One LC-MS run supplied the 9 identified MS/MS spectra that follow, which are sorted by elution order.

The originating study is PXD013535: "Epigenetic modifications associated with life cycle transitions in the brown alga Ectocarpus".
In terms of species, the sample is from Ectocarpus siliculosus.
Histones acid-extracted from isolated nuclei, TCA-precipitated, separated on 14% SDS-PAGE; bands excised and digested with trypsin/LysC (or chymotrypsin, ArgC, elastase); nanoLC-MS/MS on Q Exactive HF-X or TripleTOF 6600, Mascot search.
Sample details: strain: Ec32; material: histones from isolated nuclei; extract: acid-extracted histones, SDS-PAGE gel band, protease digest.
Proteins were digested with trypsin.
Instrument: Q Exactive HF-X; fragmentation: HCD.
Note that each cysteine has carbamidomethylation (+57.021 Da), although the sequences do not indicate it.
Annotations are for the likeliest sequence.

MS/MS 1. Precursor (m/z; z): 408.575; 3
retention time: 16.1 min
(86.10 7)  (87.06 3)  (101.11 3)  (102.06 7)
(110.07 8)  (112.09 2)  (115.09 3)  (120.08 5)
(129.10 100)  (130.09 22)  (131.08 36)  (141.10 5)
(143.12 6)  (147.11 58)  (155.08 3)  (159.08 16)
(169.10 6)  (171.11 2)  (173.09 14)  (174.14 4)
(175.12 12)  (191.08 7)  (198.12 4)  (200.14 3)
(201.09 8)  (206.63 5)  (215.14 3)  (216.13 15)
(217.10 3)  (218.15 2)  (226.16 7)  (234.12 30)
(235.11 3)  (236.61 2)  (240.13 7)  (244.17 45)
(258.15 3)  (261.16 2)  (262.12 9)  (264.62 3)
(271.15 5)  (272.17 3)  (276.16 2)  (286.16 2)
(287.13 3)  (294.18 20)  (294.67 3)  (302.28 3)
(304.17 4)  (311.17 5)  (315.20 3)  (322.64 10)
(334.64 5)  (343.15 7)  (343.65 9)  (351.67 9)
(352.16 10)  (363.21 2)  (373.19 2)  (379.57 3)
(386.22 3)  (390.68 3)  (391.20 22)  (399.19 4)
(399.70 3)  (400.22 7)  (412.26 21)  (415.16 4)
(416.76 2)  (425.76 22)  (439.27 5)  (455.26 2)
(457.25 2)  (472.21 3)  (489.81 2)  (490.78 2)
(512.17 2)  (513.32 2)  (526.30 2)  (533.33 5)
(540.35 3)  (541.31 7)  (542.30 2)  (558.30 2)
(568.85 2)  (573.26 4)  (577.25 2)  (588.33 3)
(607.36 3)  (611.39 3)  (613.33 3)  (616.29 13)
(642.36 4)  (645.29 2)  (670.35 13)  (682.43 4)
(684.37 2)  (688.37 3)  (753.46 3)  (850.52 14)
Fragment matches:
147.11	y1 +K
244.17	y2 +P
315.20	y3 +A
412.26	y4 +P
206.63	y4²⁺
540.35	y5 +K
611.39	y6 +A
682.43	y7 +A
753.46	y8 +A
850.52	y9 +P
425.76	y9²⁺
489.81	y10²⁺ +K
533.33	y11²⁺ +S
568.85	y12²⁺ +A
379.57	y12³⁺
159.08	b2 +SA
542.30	b6
613.33	b7 +A
684.37	b8 +A
455.26	b10²⁺ +KP
490.78	b11²⁺ +A
129.10	y1-H2O
130.09	y1-NH3
226.16	y2-H2O
131.08	a2
240.13	int(PAA)
311.17	int(PAAA)
439.27	int(PAAAK)
101.11	immonium K
Best candidate: SASKPAAAKPAPK
Certainty: 99%

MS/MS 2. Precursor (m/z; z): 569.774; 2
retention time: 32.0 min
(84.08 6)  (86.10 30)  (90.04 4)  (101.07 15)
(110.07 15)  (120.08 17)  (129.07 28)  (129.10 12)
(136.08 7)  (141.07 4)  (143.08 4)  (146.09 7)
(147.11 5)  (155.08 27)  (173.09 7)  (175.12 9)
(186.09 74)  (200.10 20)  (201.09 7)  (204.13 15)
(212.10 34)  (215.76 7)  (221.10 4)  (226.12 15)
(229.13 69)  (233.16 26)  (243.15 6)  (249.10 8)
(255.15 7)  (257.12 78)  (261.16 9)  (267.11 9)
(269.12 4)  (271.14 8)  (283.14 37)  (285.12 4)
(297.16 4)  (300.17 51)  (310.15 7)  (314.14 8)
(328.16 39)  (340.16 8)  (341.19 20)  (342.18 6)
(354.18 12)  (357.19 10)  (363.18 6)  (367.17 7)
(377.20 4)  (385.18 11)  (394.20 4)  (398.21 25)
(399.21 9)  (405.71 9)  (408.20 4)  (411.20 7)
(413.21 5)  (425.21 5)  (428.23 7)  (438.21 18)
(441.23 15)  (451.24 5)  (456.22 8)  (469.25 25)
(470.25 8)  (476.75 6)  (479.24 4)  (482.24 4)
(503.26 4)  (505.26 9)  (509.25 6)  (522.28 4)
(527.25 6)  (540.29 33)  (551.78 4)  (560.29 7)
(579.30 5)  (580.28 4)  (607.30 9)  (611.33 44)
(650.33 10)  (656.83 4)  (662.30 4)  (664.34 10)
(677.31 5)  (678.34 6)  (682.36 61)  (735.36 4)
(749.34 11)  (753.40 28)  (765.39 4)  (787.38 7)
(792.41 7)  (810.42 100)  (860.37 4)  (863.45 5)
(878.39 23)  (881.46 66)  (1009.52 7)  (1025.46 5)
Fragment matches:
175.12	y1 +R
662.30	y5
749.34	y6 +S
878.39	y7 +E
1025.46	y8 +F
261.16	b2 +LF
860.37	y7-H2O
243.15	b2-H2O
233.16	a2
86.10	immonium L/I
101.07	immonium Q
120.08	immonium F
Best candidate: LFESEQTER
Certainty: 90%

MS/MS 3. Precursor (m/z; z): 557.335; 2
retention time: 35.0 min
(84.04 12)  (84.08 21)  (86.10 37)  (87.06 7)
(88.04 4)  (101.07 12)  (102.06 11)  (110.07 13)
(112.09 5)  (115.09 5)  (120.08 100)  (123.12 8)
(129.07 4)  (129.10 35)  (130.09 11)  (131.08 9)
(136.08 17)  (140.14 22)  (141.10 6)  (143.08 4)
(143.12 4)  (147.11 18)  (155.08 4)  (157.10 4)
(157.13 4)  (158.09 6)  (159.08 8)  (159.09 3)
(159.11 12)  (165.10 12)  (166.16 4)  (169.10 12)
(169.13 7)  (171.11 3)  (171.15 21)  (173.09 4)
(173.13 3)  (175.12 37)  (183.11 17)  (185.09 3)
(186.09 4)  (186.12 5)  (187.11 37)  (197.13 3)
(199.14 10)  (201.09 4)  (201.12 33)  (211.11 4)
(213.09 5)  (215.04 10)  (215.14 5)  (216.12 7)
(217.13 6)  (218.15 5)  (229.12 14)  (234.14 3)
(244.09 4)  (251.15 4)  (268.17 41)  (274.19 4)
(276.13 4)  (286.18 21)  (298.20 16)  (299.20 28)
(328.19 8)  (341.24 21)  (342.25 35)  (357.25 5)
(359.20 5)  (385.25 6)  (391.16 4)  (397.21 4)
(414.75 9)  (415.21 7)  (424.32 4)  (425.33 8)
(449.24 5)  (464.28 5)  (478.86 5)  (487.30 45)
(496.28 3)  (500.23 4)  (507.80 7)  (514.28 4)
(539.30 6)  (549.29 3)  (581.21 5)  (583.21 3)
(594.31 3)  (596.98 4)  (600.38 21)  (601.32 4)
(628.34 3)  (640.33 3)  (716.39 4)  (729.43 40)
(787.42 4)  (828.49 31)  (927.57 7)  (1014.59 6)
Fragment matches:
147.11	y1 +K
487.30	y4 +PSR
600.38	y5 +I
729.43	y6 +E
828.49	y7 +V
414.75	y7²⁺
927.57	y8 +V
464.28	y8²⁺
1014.59	y9 +S
507.80	y9²⁺
187.11	b2 +VS
286.18	b3 +V
385.25	b4 +V
514.28	b5 +E
129.10	y1-H2O
130.09	y1-NH3
169.10	b2-H2O
268.17	b3-H2O
496.28	b5-H2O
159.11	a2
357.25	a4
328.19	int(VVE)
84.04	immonium E-H2O
84.08	immonium K-NH3
86.10	immonium L/I
102.06	immonium E
112.09	immonium R-NH3
Best candidate: VSVVEIPSRK
Certainty: 99%

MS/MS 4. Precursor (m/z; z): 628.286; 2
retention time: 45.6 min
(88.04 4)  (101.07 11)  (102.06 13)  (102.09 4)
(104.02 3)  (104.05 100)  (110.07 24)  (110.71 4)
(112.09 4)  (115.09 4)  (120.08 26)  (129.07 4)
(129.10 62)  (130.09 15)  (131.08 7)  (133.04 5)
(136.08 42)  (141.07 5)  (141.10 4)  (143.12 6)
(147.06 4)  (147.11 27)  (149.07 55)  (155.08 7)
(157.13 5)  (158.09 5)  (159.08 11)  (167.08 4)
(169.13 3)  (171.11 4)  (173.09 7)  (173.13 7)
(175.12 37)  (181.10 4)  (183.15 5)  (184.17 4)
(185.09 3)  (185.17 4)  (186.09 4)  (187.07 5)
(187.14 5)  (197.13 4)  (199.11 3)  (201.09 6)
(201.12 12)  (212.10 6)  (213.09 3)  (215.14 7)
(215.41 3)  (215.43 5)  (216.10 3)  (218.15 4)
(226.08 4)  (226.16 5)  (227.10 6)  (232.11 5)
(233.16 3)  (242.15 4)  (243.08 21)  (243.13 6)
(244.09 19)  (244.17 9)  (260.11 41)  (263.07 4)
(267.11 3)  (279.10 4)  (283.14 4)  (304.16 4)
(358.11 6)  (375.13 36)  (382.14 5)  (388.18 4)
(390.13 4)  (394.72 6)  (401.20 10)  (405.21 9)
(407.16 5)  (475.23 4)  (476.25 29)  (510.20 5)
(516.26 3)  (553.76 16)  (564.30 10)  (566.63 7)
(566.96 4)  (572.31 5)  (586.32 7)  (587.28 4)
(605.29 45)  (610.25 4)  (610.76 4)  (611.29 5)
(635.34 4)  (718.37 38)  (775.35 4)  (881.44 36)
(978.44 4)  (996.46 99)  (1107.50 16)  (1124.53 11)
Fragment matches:
175.12	y1 +R
304.16	y2 +E
405.21	y3 +T
476.25	y4 +A
605.29	y5 +E
718.37	y6 +L
881.44	y7 +Y
996.46	y8 +D
1124.53	y9 +Q
260.11	b2 +MQ
375.13	b3 +D
158.09	y1-NH3
388.18	y3-NH3
587.28	y5-H2O
1107.50	y9-NH3
553.76	y9-H2O²⁺
243.08	b2-NH3
358.11	b3-NH3
232.11	a2
155.08	int(AT-H2O)
173.09	int(AT)
201.09	int(EA)
215.14	int(LE-CO)
216.10	int(QD-CO)
243.13	int(LE)
244.09	int(QD)
279.10	int(DY)
407.16	int(QDY)
88.04	immonium D
101.07	immonium Q
102.06	immonium E
104.05	immonium M
112.09	immonium R-NH3
136.08	immonium Y
Best candidate: MQDYLEATER
Certainty: 99%

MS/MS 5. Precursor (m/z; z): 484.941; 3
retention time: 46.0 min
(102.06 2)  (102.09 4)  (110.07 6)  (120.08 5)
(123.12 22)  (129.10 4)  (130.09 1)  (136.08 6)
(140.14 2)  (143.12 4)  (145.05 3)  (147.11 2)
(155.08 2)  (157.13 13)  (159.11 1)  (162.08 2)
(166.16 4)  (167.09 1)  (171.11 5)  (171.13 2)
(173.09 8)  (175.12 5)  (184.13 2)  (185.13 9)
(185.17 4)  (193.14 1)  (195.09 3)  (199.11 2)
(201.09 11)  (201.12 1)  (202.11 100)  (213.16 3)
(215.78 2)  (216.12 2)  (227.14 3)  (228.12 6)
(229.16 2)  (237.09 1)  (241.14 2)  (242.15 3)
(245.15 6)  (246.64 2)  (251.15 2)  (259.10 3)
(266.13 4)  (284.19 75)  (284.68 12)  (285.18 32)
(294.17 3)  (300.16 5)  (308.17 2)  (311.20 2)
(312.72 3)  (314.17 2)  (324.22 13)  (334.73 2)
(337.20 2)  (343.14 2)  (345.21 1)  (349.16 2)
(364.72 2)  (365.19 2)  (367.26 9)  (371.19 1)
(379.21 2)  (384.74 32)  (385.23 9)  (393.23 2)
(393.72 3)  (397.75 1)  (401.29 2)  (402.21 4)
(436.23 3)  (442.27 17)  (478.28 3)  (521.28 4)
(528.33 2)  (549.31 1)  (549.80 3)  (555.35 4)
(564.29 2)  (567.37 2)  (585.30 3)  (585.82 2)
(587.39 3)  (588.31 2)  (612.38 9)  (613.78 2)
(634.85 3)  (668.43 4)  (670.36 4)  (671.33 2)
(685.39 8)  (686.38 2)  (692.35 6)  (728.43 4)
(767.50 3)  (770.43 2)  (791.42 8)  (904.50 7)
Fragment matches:
175.12	y1 +R
436.23	y3 +NF
564.29	y4 +Q
692.35	y5 +Q
791.42	y6 +V
904.50	y7 +L
521.28	y8²⁺ +H
549.80	y9²⁺ +G
634.85	y11²⁺ +VA
670.36	y12²⁺ +A
185.13	b2 +LA
549.31	b6
157.13	a2
110.07	immonium H
120.08	immonium F
Best candidate: LAVAGHLVQQNFR
Certainty: 90%
Probably mixed in: AEVLLPPTK (2+), giving y1 147.11, b2 201.09, b3 300.16, y3 345.21, y4 442.27, y5 555.35, y6 668.43, y7 767.50

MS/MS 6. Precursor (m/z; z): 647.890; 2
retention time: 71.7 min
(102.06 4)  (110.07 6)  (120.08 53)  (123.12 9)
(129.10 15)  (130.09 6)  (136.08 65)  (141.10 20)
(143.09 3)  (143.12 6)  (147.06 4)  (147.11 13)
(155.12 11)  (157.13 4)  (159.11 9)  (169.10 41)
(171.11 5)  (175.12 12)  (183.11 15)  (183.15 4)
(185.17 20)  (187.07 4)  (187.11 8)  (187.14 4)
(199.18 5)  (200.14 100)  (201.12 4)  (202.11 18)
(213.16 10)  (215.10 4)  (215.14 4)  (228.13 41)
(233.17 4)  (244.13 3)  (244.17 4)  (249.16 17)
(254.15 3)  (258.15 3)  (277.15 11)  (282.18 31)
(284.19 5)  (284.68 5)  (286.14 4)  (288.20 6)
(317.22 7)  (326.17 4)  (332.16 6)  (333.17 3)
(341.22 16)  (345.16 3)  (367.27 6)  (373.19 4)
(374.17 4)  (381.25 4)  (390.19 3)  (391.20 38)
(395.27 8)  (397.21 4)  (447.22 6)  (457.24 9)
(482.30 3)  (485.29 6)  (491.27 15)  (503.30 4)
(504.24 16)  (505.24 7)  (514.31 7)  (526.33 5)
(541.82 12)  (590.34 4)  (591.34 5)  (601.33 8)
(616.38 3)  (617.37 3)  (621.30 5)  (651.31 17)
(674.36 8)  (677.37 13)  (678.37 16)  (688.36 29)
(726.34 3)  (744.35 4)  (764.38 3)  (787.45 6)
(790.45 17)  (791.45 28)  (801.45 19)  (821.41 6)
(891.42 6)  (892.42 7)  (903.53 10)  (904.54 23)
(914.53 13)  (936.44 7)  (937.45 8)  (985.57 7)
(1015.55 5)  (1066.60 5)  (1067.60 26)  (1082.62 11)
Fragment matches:
175.12	y1 +R
288.20	y2 +L
601.33	y5 +SPE
688.36	y6 +S
801.45	y7 +L
914.53	y8 +L
985.57	y9 +A
1082.62	y10 +P
541.82	y10²⁺
213.16	b2 +VL
381.25	b4 +PA
185.17	a2
102.06	immonium E
Best candidate: VLPALLSSPELR
Certainty: 90%

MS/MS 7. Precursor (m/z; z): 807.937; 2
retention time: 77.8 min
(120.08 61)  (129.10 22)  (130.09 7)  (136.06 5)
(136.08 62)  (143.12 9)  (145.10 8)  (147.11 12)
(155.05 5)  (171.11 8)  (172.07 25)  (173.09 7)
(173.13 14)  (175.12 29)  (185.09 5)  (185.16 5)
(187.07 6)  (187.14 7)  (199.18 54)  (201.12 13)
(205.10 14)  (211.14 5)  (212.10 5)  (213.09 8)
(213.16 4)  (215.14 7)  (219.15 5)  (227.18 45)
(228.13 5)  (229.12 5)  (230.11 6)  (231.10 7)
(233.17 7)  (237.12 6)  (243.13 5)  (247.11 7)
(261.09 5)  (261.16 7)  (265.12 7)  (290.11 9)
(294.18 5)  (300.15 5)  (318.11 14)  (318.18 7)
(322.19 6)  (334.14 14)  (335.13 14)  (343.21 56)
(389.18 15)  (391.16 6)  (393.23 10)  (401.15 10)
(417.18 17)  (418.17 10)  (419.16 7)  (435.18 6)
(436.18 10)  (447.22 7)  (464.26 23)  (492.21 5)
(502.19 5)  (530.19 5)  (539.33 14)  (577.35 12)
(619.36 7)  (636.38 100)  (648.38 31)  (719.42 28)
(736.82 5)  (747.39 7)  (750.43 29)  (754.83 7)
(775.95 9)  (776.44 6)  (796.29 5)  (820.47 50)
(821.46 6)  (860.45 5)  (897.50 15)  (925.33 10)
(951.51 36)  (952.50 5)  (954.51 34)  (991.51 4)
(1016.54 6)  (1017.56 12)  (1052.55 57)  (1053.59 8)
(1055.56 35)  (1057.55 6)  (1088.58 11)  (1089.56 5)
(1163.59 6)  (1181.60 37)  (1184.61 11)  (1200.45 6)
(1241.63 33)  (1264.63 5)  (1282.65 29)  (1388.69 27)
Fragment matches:
175.12	y1 +R
343.21	y3 +PA
539.33	y5 +PV
636.38	y6 +P
750.43	y7 +N
897.50	y8 +F
954.51	y9 +G
1055.56	y10 +T
1184.61	y11 +E
1241.63	y12 +G
1388.69	y13 +F
227.18	b2 +LL
199.18	a2
294.18	int(PPV)
318.18	int(LFG)
334.14	int(FGE)
447.22	int(LFGE)
120.08	immonium F
Best candidate: LLFGETGFNPPVPAR
Certainty: 99%

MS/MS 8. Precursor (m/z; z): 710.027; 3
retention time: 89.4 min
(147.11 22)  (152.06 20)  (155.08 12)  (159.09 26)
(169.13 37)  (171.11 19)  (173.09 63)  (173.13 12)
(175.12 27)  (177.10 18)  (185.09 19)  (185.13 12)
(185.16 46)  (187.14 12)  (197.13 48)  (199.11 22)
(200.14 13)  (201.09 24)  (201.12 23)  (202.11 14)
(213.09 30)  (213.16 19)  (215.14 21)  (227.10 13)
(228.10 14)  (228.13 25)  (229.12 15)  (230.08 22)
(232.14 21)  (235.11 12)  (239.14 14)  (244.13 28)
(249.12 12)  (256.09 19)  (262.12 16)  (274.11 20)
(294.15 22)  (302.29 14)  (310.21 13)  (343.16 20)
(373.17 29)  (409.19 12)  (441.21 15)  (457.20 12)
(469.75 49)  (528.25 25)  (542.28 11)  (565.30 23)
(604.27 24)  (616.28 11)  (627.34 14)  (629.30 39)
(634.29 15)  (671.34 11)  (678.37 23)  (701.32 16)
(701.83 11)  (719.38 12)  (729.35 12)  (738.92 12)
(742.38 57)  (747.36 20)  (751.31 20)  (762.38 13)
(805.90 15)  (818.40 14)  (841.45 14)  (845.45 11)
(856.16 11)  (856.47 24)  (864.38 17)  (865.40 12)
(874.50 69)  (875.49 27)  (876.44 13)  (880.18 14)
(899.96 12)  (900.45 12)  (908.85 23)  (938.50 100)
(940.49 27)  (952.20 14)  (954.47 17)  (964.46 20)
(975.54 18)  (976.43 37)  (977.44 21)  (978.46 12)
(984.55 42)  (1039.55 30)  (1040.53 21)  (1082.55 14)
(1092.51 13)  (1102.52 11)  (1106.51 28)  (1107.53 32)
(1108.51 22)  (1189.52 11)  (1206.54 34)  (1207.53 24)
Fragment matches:
147.11	y1 +K
294.15	y2 +M(+15.99)
441.21	y3 +F
528.25	y4 +S
629.30	y5 +T
742.38	y6 +L
841.45	y7 +V
938.50	y8 +P
469.75	y8²⁺
1039.55	y9 +T
173.09	b2 +TA
244.13	b3 +A
373.17	b4 +E
634.29	b7 +FGG
747.36	b8 +I
976.43	b10 +ND
565.30	y5-CH4SO
874.50	y8-CH4SO
975.54	y9-CH4SO
155.08	b2-H2O
616.28	b7-H2O
729.35	b8-H2O
228.13	int(GGI)
262.12	int(FGG)
310.21	int(PVL)
343.16	int(IND)
Best candidate: TAAEFGGINDITPVLTSFM(+15.99)K
Certainty: 99%

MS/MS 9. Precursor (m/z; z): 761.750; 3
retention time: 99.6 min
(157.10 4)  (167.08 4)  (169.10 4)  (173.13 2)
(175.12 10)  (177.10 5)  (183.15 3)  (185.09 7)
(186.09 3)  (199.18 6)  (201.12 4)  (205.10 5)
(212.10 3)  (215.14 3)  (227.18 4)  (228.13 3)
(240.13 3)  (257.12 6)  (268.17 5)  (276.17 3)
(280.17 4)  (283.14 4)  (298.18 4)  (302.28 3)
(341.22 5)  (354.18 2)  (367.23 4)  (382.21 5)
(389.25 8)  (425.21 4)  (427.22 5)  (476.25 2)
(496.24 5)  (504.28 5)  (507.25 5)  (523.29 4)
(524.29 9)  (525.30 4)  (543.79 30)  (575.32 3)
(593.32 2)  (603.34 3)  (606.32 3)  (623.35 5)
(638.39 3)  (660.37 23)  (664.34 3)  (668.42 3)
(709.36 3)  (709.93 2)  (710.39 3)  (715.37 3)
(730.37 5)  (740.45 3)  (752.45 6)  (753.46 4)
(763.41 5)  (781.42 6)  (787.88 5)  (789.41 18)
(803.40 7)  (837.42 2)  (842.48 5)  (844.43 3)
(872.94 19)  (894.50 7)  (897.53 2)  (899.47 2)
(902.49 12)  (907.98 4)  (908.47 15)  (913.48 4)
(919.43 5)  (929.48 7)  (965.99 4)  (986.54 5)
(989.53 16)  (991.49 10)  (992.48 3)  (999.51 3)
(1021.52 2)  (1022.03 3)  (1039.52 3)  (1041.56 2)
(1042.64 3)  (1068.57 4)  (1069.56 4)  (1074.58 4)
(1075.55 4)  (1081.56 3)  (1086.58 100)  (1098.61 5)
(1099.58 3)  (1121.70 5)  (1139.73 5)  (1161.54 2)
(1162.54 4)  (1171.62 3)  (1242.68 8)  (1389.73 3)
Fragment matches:
175.12	y1 +R
276.17	y2 +T
389.25	y3 +L
504.28	y4 +D
603.34	y5 +V
660.37	y6 +G
789.41	y7 +E
902.49	y8 +L
989.53	y9 +S
1086.58	y10 +P
543.79	y10²⁺
593.32	y11²⁺ +V
1242.68	y12 +G
1389.73	y13 +F
257.12	b3 +AAN
354.18	b4 +P
425.21	b5 +A
524.29	b6 +V
623.35	b7 +V
781.42	b9 +SA
894.50	b10 +L
1098.61	b12 +FG
1068.57	y10-H2O
1069.56	y10-NH3
507.25	b6-NH3
606.32	b7-NH3
763.41	b9-H2O
1081.56	b12-NH3
157.10	int(GV)
167.08	int(PS-H2O)
169.10	int(PA)
173.13	int(SL-CO)
177.10	int(FG-CO)
185.09	int(PS)
186.09	int(AN)
201.12	int(SL)
205.10	int(FG)
212.10	int(NP)
215.14	int(LT)
268.17	int(PAV)
280.17	int(PSL-H2O)
283.14	int(ANP)
298.18	int(PSL)
367.23	int(PAVV)
382.21	int(NPAV)
427.22	int(PSLE)
Best candidate: AANPAVVSALFGVPSLEGVDLTR
Certainty: 99%